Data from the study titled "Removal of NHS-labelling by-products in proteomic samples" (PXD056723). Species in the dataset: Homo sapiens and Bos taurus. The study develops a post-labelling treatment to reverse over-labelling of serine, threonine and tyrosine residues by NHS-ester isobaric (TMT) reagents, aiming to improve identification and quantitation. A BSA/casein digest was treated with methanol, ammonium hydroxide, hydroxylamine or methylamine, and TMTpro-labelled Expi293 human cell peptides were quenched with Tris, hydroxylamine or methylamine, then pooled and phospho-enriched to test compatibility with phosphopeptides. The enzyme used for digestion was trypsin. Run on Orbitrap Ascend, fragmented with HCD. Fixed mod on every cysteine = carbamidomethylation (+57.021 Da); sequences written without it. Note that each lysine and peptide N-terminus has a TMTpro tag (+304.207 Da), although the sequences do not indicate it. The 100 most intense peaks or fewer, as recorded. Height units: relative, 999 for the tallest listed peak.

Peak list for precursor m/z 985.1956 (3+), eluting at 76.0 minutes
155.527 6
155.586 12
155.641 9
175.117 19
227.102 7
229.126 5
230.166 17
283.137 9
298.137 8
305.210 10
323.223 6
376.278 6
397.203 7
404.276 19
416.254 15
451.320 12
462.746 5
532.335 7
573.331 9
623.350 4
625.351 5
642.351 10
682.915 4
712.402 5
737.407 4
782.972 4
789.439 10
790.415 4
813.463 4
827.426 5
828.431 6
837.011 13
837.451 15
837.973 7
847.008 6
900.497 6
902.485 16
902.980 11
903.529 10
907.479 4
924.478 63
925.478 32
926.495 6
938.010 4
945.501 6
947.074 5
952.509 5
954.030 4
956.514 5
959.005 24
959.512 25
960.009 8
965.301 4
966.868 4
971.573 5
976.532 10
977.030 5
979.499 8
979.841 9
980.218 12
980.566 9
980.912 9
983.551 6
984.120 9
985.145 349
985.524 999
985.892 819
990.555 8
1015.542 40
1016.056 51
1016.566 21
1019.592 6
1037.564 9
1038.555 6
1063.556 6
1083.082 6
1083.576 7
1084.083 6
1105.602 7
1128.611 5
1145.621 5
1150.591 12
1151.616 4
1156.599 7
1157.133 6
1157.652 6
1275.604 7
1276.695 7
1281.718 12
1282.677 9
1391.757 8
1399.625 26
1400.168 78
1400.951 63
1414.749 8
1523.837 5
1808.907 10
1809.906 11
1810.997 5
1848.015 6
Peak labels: 924.478 -> y9; 1015.542 -> b15^2+; 925.478 -> y9 isotope; 959.512 -> b14^2+ isotope; 959.005 -> b14^2+; 175.117 -> y1; 404.276 -> b1; 902.485 -> b13^2+; 416.254 -> y4; 1281.718 -> y12; 1809.906 -> y17 isotope; 902.980 -> b13^2+ isotope; 305.210 -> intact tag; 1808.907 -> y17; 789.439 -> b4; 642.351 -> y6; 573.331 -> b7^2+; 283.137 -> int PGQ; 979.841 -> parent-NH3^3+ isotope; 1037.564 -> y10; 1282.677 -> b9-NH3; 960.009 -> b14^2+ 2nd isotope; 979.499 -> parent-NH3^3+; 298.137 -> int PEA; 1156.599 -> b18^2+; 532.335 -> b2; 397.203 -> int PEAV; 1083.576 -> y20^2+ isotope; 1084.083 -> y20^2+ 2nd isotope; 376.278 -> a1; 828.431 -> b12-NH3^2+; 1083.082 -> y20^2+; 827.426 -> y8; 1128.611 -> b7-NH3; 229.126 -> y2-NH3; 462.746 -> y9^2+; 1523.837 -> y14; 907.479 -> y9-NH3
Putative IDs:
1. VQQELSRPGMLEMLLPGQPEAVAR (confidence 0.99)
Modified residues: only the fixed ones | Chemical formula: C122[13C]7H218N34[15N]2O38S2 | Calculated mass: 2952.5850 Da | Precursor error: -6.8 ppm | Matched intensity: 15% | Bond coverage: 13 of 23 | Taxon: Homo sapiens